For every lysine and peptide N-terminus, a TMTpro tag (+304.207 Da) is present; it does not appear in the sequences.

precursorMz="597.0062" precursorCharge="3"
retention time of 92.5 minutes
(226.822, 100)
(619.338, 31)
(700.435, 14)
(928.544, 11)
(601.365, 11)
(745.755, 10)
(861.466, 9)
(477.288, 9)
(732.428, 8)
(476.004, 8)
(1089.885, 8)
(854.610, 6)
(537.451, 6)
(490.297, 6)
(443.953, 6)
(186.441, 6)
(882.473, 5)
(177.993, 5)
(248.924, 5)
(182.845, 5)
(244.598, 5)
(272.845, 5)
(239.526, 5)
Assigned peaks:
mz,ion
601.37,y5
700.44,y6
928.54,y8
490.30,b2
619.34,b3
732.43,b4
861.47,b5
Peptide: ANELEEVVLEAIR
Estimated confidence: 0.99
Other possibilities: n/a
Mods: only the fixed ones | Molecular formula: C72[13C]7H134N18[15N]2O26 | Theoretical neutral mass: 1787.9954 Da | Precursor error: +0.8 ppm | Observed mass: 1787.997 Da | Residues the ladder does not order: A1-N2, E6-V7, L9-R13

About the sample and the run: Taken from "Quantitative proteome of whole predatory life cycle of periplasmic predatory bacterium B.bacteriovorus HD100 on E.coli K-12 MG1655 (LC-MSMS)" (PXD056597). The specimen is from Bdellovibrio bacteriovorus HD100. Sample conditions: strain: HD100 and K-12 MG1655; material: cell pellet; genotype: wild type; medium: Ca/HEPES buffer. Peptides were generated by digestion with trypsin. The peptides were measured on Orbitrap Fusion Lumos.